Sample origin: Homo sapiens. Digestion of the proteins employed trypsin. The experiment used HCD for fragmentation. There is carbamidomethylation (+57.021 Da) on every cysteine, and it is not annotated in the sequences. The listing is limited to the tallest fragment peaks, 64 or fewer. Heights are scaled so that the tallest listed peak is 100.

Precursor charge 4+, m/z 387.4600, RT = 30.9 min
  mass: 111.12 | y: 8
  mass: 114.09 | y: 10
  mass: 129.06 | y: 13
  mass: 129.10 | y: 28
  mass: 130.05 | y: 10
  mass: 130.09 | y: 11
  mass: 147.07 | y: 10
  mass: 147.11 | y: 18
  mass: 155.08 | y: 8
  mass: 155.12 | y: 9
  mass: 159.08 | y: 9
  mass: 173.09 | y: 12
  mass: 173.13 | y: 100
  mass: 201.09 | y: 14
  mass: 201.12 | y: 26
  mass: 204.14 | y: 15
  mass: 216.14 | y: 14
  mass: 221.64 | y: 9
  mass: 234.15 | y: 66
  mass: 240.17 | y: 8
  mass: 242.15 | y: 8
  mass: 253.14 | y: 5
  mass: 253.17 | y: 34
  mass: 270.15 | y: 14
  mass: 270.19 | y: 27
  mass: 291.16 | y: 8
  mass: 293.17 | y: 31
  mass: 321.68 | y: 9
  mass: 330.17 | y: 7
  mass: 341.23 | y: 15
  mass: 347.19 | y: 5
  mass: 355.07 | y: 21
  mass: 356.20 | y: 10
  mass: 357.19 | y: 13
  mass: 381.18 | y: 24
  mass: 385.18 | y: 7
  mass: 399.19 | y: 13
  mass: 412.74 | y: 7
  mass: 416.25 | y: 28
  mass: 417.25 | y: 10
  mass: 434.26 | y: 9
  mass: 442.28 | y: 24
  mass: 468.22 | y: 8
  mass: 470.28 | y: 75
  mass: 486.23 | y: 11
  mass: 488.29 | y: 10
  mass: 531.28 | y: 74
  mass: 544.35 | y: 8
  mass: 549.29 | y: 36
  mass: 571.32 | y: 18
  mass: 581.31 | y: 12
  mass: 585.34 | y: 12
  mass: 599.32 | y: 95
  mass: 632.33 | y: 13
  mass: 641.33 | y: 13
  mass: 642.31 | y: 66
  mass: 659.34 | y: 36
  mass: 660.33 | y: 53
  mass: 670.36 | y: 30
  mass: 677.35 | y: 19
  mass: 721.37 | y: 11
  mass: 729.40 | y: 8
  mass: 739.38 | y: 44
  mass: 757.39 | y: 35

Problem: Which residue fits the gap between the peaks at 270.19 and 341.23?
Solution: The two peaks differ by 71.04; this matches alanine (A), residue mass 71.04.

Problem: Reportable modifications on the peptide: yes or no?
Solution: No, none.

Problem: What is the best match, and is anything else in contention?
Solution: LRAEEASLQDSLSK
Confidence: secure

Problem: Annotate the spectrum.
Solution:
173.13: int. SL-CO
599.32: b(5)
470.28: b(4)
531.28: y(5)-H2O
234.15: y(2)
660.33: y(6)-NH3
739.38: b(7)-H2O
549.29: y(5)
659.34: y(6)-H2O
757.39: b(7)
253.17: b(2)-NH3
670.36: b(6)
129.10: y(1)-H2O
416.25: y(4)-H2O
270.19: b(2)
201.12: int. SL
442.28: a(4)
677.35: y(6)
571.32: a(5)
147.11: y(1)
341.23: b(3)
201.09: int. AE
216.14: y(2)-H2O
357.19: int. RAE
581.31: b(5)-H2O
173.09: int. AE-CO
486.23: int. RAEE
130.09: y(1)-NH3
159.08: int. AS
434.26: y(4)
729.40: a(7)
291.16: b(5)-H2O^2+
242.15: int. LQ
330.17: y(6)-H2O^2+

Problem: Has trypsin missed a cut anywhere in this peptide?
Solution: The peptide has 1, after R2.